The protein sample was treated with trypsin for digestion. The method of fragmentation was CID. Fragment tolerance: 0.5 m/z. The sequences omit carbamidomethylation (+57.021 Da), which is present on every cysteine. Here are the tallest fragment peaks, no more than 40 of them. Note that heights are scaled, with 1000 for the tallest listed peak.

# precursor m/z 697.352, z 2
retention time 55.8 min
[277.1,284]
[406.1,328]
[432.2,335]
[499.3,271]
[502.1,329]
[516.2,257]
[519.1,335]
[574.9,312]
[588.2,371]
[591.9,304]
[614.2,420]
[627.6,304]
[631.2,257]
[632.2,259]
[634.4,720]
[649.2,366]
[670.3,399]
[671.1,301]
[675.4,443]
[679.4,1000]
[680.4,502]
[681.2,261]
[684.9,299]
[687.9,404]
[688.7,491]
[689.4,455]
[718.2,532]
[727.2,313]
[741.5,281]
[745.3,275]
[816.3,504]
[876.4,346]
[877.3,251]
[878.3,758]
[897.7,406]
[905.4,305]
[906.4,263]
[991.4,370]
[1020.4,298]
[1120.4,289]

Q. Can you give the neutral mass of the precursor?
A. Result 1392.689 Da; calc: (m/z − 1.00728) × 2.

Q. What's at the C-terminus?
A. K, lysine.

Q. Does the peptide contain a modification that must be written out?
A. Negative.

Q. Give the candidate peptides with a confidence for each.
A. DIDSSGGLFQINK 0.99

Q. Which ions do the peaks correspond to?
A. 502.1: y4, 631.2: y5-H2O, 632.2: b7, 649.2: y5, 687.9: precursor-H2O²⁺, 727.2: b8-H2O, 745.3: b8 or y6-NH3, 876.4: y8, 877.3: y8 M+1, 1020.4: b10

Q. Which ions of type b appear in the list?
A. b7 and b10.

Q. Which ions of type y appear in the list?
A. y4, y5 and y8.